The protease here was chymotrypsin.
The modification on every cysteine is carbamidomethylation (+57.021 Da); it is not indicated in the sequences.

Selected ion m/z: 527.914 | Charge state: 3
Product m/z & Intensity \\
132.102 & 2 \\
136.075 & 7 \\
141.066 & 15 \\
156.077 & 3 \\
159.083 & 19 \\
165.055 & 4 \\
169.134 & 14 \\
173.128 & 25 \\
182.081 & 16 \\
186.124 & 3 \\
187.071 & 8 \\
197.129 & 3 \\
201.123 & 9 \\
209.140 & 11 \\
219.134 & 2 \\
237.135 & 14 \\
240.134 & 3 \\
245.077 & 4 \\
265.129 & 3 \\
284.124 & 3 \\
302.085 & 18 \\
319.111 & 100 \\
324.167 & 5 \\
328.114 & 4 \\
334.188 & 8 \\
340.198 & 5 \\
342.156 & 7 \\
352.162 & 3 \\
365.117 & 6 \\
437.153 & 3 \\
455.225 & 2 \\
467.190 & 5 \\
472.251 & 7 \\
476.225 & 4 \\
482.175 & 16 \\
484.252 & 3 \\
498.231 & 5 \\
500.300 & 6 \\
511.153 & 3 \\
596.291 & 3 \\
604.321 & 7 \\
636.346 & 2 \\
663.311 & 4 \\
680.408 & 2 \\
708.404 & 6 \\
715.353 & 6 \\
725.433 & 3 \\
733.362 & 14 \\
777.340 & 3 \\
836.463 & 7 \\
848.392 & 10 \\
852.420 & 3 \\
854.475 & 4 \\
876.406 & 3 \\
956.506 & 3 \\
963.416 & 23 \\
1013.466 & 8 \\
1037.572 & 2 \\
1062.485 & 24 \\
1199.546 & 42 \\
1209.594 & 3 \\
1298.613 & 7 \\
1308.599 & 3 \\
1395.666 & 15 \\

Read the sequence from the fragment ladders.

Taking the precursor at m/z 527.914 with its charge of 3+, we get a neutral mass of 1580.720 Da.

y ions, from the C-terminus, starting at water plus a proton (19.018):
y? 476.225: +457.207 = a gap of unknown composition
y? 604.321: +128.096 = K
y? 733.362: +129.041 = E
y? 848.392: +115.030 = D
y? 963.416: +115.024 = D
y? 1062.485: +99.069 = V
y? 1199.546: +137.061 = H
y? 1298.613: +99.067 = V
y? 1395.666: +97.053 = P
Intact peptide (MH+) less the final y ion: 186.06 = a gap (could be W, or A + D, or E + G, in either order)

b series, N-terminal residue first, counted from a proton (1.007):
b? 187.071: +186.064 = a gap (could be W, or A + D, or E + G, in either order)
b? 284.124: +97.053 = P

From these steps alone: <gap 186.064>PVHVDDEK<gap 457.207>.

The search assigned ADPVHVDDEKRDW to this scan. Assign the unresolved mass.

- AD: calculated 186.064, observed 186.064
- RDW: calculated 457.207, observed 457.207
Total: 1580.722 Da calculated, 1580.720 Da from the precursor.

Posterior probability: 99%
Labelled peaks: [(1199.55, "y9"), (1062.49, "y8"), (963.42, "y7"), (1395.67, "y11"), (733.36, "y5"), (848.39, "y6"), (334.19, "internal-PVH"), (187.07, "b2"), (1298.61, "y10"), (604.32, "y4"), (715.35, "y5-18"), (467.19, "internal-HVDD"), (663.31, "internal-PVHVDD"), (476.23, "y3"), (284.12, "b3"), (352.16, "internal-HVD")]